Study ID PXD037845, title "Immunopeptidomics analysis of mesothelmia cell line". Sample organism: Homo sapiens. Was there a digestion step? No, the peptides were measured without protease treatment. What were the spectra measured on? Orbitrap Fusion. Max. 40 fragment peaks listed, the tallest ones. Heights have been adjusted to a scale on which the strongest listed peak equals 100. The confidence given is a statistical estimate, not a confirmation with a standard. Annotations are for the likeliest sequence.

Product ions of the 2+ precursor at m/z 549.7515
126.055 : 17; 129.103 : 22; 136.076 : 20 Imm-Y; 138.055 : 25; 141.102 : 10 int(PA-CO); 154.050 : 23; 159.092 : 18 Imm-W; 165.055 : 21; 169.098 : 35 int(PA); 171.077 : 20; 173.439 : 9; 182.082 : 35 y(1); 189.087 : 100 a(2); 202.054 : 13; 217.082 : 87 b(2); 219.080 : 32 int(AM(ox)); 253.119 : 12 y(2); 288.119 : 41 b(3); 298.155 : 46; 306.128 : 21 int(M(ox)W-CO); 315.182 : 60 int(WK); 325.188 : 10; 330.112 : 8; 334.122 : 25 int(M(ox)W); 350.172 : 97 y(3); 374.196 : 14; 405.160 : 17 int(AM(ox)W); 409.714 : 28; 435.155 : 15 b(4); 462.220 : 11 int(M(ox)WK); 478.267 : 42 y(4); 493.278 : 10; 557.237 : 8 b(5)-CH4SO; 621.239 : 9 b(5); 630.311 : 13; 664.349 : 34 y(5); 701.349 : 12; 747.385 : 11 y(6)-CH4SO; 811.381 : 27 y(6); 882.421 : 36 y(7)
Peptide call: SEAM(ox)WKPAY
ID confidence: near certain
Lower-ranked matches: none
Formula: C50H71N11O15S | Monoisotopic mass: 1097.4852 Da | Precursor error: +3.0 ppm | Explained intensity: 73% | Precursor neutral mass: 1097.488 Da | Residues the ladder does not order: S1-E2